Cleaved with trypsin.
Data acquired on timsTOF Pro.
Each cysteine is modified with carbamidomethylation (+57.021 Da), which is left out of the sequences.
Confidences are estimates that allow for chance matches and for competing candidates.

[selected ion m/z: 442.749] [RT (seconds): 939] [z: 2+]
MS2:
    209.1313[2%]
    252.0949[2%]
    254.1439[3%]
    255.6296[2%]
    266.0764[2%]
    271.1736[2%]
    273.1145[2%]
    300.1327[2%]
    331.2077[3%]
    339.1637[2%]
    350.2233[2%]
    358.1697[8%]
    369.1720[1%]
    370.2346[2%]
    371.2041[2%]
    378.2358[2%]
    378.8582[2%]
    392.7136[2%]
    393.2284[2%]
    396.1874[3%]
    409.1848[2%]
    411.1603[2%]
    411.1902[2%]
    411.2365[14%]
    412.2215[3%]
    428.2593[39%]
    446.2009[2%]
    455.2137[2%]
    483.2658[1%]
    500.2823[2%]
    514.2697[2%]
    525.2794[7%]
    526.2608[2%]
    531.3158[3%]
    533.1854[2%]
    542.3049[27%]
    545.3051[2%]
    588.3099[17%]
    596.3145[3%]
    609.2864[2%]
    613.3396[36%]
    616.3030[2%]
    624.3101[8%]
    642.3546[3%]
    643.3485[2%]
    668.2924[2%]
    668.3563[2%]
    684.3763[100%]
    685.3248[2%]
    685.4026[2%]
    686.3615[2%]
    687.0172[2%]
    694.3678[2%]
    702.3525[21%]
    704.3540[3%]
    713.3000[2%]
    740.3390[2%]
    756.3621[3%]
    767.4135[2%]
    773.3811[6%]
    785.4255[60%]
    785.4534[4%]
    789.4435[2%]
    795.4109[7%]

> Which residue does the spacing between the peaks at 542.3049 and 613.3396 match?
The observed gap, 71.0347, agrees with the residue mass of alanine (A), 71.0371.

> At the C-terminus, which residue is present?
Residue: arginine (R).

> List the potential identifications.
1. VTAANPGVR (confidence 99%)

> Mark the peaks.
y3 331.2077
TAAN internal 358.1697
y4-NH3 411.2365
y4 428.2593
y5-NH3 525.2794
y5 542.3049
y6-NH3 596.3145
y6 613.3396
y7 684.3763
y8-H2O 767.4135
y8 785.4255